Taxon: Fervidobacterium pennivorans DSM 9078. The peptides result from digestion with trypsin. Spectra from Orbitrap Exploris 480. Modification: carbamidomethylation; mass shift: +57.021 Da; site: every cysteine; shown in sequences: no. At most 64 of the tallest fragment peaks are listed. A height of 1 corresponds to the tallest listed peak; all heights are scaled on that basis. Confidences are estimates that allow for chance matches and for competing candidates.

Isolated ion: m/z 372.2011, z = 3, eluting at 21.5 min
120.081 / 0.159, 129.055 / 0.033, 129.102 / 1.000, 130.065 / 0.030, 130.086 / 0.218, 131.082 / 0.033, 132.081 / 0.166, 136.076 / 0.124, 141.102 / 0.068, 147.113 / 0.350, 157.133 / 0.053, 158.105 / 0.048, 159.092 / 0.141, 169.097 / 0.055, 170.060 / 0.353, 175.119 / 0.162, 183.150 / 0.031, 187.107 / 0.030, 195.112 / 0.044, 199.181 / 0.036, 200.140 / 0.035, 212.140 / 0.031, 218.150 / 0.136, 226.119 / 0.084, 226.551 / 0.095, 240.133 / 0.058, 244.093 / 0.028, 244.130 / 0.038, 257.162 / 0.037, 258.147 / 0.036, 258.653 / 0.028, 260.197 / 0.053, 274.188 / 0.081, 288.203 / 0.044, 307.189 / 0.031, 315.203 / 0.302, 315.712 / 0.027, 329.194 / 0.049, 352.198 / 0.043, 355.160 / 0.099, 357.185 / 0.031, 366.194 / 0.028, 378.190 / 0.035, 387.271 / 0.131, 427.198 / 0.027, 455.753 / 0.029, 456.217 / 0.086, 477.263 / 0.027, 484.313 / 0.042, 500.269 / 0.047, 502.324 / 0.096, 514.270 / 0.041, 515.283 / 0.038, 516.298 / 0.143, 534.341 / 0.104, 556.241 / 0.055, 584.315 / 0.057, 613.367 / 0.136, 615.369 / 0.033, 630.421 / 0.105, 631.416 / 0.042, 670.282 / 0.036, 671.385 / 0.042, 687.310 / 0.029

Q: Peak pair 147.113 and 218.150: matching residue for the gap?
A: Gap of 71.037 observed, consistent with residue mass 71.037 for alanine (A).

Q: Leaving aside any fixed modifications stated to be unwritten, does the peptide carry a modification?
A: Negative.

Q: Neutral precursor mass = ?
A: It is 1113.581 Da, since (m/z − 1.00728) × 3 gives that value.

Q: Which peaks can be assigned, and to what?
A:
y1 +K	147.113
y2 +A	218.150
y3 +P	315.203
y3++	158.105
b5	687.310
y1-H2O	129.102
y1-NH3	130.086
y2-H2O	200.140
y8-H2O++	455.753
b3-NH3	427.198
b4-NH3	556.241
b5-NH3	670.282
prec-H2O+++	366.194
imm(W)	159.092

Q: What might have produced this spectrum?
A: WEKENIPAK
Certainty: secure

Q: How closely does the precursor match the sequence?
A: The error is -0.3 ppm, given a calculated m/z of 372.2012.

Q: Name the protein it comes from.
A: Large ribosomal subunit protein uL2 (rplB, H9UD94), residues 70 to 78.

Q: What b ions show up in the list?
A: b5.

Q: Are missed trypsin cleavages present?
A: missed=1; after K3.